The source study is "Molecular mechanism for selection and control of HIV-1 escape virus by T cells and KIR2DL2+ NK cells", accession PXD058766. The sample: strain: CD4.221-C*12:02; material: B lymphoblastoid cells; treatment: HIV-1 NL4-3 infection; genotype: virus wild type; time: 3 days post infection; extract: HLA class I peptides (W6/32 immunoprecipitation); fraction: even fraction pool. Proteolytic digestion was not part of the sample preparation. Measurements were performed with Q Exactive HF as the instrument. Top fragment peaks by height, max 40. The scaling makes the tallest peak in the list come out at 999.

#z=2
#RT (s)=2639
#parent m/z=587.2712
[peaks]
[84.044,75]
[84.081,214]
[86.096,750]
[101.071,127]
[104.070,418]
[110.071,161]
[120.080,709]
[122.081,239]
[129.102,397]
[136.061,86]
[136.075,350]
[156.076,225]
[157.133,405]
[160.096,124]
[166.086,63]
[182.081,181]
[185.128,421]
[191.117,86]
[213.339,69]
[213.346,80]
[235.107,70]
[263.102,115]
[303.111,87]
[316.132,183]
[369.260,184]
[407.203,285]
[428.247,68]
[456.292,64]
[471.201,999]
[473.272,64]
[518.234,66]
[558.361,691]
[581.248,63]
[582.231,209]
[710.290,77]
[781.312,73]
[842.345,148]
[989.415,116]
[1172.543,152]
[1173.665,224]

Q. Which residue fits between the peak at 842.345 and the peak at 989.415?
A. The step is 147.070; phenylalanine (F) has residue mass 147.068 and matches it.

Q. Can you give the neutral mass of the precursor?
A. The value is 1172.528 Da, the product of (m/z − 1.00728) and 2.

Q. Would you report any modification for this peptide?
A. Yes. To be listed: oxidation on M9.

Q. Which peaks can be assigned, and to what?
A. {"84.044": "immonium Q-17", "86.096": "immonium L/I", "101.071": "immonium Q", "110.071": "immonium H", "120.080": "immonium F", "156.076": "y(1)", "157.133": "a(2)", "185.128": "b(2)", "235.107": "internal FD-28", "263.102": "internal FD", "303.111": "y(2)", "316.132": "internal PAM(+15.99)", "407.203": "y(4)-64", "471.201": "y(4)", "582.231": "y(5)-17", "710.290": "y(6)-17", "842.345": "y(7)", "989.415": "y(8)"}

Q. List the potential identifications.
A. LAFDQQPAM(+15.99)H
Est. probability: 99%

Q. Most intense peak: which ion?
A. m/z 471.201 is labelled y(4), which refers to the last 4 residues (PAMH), charge 1+.

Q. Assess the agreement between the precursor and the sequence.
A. Referenced to the computed m/z of 587.2715, the error is -0.5 ppm.

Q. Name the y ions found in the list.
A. y1, y2, y4, y7 and y8.

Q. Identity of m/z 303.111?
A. m/z 303.111 is labelled y(2), which refers to the last 2 residues (MH), charge 1+.